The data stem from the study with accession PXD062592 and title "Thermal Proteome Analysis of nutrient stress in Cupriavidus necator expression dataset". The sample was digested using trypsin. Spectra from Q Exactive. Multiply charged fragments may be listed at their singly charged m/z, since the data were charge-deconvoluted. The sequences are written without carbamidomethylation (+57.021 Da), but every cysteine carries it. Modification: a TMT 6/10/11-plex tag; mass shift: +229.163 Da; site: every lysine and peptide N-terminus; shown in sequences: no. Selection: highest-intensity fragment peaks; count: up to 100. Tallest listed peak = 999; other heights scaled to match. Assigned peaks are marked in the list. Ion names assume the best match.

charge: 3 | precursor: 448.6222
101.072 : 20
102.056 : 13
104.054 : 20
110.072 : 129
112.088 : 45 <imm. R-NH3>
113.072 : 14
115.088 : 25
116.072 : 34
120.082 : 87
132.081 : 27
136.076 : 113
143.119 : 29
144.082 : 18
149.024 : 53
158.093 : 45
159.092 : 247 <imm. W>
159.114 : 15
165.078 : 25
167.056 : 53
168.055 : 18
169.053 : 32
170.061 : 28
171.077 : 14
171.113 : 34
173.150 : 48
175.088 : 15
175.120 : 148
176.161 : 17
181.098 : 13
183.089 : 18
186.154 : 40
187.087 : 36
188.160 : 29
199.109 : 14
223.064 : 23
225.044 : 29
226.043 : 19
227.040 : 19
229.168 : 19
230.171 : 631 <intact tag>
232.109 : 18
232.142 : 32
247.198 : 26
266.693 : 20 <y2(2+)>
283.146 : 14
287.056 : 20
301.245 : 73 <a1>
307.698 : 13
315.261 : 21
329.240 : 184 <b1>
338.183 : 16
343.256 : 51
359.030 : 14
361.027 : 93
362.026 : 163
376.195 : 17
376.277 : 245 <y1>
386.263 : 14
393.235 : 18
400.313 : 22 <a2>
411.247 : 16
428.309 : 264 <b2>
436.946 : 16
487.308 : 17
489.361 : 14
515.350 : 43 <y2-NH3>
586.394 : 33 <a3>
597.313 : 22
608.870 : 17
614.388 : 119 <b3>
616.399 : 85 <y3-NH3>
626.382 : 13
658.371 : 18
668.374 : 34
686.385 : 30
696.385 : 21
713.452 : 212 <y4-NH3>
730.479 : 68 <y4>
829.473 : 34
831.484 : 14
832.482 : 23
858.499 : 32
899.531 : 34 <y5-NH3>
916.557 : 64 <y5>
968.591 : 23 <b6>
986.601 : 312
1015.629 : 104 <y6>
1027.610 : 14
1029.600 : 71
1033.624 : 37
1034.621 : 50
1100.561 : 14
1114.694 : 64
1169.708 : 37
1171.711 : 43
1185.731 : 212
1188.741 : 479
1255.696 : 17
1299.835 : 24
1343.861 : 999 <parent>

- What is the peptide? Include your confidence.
  VVWPTRK [98%]

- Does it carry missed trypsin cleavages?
  Cleavage did not occur after R6; the total is 1.

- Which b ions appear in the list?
  b1, b2, b3 and b6.